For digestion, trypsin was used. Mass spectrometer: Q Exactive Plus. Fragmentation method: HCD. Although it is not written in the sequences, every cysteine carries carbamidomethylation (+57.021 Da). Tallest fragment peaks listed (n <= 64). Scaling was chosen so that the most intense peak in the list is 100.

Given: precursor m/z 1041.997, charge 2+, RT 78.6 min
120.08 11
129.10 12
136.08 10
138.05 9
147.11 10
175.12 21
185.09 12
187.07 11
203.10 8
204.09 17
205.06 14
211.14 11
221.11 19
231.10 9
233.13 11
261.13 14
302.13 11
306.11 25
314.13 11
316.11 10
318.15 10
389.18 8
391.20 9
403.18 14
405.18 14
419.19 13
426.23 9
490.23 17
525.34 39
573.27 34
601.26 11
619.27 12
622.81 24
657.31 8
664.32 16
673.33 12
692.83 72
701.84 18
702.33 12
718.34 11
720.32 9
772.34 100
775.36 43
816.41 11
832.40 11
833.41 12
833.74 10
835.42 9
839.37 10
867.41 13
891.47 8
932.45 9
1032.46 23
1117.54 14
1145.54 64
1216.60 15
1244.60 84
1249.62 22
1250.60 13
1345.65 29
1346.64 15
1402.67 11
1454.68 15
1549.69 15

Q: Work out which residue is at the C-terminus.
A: The residue is threonine (T).

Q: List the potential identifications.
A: RPASNMDPYIVTGM[Oxidation]IAETT (confidence 99%)

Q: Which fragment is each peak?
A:
136.08: Imm-Y
203.10: y(2)-H2O
205.06: internal GM[Oxidation]
221.11: y(2)
231.10: internal ET
233.13: internal M[Oxidation]I-CO
261.13: internal M[Oxidation]I
302.13: internal AET
306.11: internal TGM[Oxidation]
318.15: internal GM[Oxidation]I
389.18: internal GM[Oxidation]IA
403.18: y(4)-H2O
405.18: internal VTGM[Oxidation]
419.19: internal TGM[Oxidation]I
573.27: b(10)++
622.81: b(11)++
657.31: b(6)
664.32: b(12)-H2O++
673.33: b(12)++
692.83: b(13)-H2O++
701.84: b(13)++
720.32: y(7)-H2O
772.34: b(7)
775.36: b(14)++
839.37: y(8)
867.41: b(16)++
1032.46: b(9)
1117.54: a(10)
1145.54: b(10)
1216.60: a(11)
1244.60: b(11)
1345.65: b(12)
1402.67: b(13)
1549.69: b(14)

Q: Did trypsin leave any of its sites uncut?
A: None present.

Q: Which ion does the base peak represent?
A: The signal at m/z 772.34 is annotated b(7): the first 7 residues (RPASNMD), charge 1+.